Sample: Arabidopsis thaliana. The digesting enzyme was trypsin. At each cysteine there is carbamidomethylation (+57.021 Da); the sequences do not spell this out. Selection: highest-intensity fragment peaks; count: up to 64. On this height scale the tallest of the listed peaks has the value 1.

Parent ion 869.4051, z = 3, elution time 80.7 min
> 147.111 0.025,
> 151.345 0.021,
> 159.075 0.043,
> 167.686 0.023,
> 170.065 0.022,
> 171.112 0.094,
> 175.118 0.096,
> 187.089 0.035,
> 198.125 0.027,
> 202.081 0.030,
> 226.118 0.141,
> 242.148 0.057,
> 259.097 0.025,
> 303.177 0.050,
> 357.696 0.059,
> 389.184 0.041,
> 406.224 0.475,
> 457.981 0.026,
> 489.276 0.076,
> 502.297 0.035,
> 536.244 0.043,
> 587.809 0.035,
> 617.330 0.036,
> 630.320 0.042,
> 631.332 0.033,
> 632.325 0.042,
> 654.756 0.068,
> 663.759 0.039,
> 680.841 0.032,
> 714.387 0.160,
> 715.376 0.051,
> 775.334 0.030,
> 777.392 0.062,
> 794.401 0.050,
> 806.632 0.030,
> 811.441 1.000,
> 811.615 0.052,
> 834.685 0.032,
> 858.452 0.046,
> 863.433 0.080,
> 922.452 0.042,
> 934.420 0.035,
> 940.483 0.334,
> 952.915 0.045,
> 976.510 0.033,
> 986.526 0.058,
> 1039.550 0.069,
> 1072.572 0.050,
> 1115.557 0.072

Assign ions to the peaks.
175.118 y1, 303.177 y2, 489.276 y4, 617.330 y5, 714.387 y6, 357.696 y6++, 811.441 y7, 406.224 y7++, 940.483 y8, 1039.550 y9, 171.112 b2, 242.148 b3, 630.320 b6, 777.392 b7, 198.125 internal PQ-CO, 202.081 internal NS, 226.118 internal PQ, 389.184 internal PQY

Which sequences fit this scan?
GIAPQYFSEEDENSVEPPQSVQR
Est. probability: 99%
Other possibilities: nothing close

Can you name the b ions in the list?
b2, b3, b6 and b7.

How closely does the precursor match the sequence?
The calculated m/z equals 869.4050; accordingly, the error equals +0.1 ppm.

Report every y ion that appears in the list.
y1, y2, y4, y5, y6, y7, y8 and y9.

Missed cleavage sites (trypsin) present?
Count: 0.